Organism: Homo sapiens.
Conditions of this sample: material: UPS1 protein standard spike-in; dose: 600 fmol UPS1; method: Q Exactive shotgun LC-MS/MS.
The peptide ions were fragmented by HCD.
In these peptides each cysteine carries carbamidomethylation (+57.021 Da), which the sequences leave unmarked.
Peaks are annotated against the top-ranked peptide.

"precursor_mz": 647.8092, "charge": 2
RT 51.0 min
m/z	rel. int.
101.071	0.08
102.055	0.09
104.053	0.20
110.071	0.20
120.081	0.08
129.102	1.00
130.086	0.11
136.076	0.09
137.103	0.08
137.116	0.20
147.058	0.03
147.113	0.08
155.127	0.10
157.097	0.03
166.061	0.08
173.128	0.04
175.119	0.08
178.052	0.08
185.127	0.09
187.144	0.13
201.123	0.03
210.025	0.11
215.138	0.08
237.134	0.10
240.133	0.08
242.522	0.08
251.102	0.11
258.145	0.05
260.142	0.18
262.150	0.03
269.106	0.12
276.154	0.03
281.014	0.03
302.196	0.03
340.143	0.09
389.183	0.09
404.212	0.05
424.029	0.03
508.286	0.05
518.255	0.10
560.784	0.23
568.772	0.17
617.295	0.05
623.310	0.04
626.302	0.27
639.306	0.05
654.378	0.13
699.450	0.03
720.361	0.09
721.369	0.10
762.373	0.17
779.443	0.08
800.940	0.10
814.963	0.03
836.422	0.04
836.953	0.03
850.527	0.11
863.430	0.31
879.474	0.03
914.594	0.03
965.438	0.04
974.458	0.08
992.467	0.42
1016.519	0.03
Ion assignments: imm(Q) = 101.071 | imm(E) = 102.055 | imm(M) = 104.053 | y1-H2O = 129.102 | y1-NH3 = 130.086 | a1 = 147.058 | y1 = 147.113 | y2-H2O = 258.145 | y2 = 276.154 | b6 2+ = 389.183 | y3 = 404.212 | y4 = 518.255 | y9 2+ = 560.784 | y6 = 762.373 | y7 = 863.430 | y8-H2O = 974.458 | y8 = 992.467
Interpretation: [Carbamyl]-MKETIMNQEK [0.99]
Formula: C52H91N15O19S2
Explained intensity: 45%
Bond coverage: 8 of 9
Protein match: Transcription factor BTF3 (BTF3, P20290)
Residues: 45-54
Precursor neutral mass: 1293.604 Da
Residues the ladder does not order: I5-M6